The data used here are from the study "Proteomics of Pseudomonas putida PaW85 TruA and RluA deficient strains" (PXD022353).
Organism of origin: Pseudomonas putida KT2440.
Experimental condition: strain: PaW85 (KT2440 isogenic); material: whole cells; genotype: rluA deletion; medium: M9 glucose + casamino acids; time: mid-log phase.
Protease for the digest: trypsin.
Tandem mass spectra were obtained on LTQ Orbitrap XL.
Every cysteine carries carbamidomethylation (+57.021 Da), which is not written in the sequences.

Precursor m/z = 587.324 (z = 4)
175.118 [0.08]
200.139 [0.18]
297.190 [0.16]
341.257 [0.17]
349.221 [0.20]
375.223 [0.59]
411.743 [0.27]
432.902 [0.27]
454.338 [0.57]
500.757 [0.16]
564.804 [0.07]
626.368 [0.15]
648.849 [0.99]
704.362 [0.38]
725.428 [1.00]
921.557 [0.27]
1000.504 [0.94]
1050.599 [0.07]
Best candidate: AALVRDVPVEPAKPAQDAKQDK, 90%
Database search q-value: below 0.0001
Peak labels:
175.118 [0.08] = unknown
200.139 [0.18] = internal-AK
297.190 [0.16] = internal-PAK
341.257 [0.17] = unknown
349.221 [0.20] = unknown
375.223 [0.59] = unknown
411.743 [0.27] = b8(2+)
432.902 [0.27] = y12(3+)
454.338 [0.57] = unknown
500.757 [0.16] = y9(2+)
564.804 [0.07] = y10(2+)
626.368 [0.15] = b6
648.849 [0.99] = y12(2+)
704.362 [0.38] = y6
725.428 [1.00] = b7
921.557 [0.27] = b9
1000.504 [0.94] = y9
1050.599 [0.07] = b10